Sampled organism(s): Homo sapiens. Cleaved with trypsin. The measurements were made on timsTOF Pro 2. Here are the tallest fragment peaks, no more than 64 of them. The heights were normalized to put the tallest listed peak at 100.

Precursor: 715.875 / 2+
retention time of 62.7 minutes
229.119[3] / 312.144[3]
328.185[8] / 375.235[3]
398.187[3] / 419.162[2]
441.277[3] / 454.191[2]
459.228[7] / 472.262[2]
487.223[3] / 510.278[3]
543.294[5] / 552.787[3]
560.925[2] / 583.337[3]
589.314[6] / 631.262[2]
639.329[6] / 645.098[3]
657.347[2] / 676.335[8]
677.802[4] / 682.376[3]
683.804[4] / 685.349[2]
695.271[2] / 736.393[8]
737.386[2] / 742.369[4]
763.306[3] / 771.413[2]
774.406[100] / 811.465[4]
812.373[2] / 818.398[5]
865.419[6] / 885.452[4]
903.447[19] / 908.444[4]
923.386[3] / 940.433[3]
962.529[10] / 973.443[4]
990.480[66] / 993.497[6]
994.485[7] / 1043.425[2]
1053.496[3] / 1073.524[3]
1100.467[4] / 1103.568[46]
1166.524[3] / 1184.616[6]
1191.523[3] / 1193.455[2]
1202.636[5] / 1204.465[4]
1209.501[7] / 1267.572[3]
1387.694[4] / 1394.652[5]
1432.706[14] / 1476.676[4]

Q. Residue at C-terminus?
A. Arginine, i.e. R.

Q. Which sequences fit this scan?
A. DLVLSEPSSQSLR
Match confidence: 0.99

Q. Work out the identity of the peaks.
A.
y3 +SLR: 375.235
y7: 774.406
y8 +E: 903.447
y9 +S: 990.480
y10 +L: 1103.568
y11 +V: 1202.636
b2 +DL: 229.119
b3 +V: 328.185
b4 +L: 441.277
b6 +SE: 657.347
y8-H2O: 885.452
y9-NH3: 973.443
y11-H2O: 1184.616
b6-H2O: 639.329
b7-H2O: 736.393

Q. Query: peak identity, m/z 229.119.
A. m/z 229.119 is assigned as b2, that is, the first 2 residues (DL), charge 1+.

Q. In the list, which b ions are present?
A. b2, b3, b4 and b6.

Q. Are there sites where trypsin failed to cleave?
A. Zero missed sites.

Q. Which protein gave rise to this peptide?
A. Collagen alpha-1(VII) chain (COL7A1, Q02388), residues 237 to 249.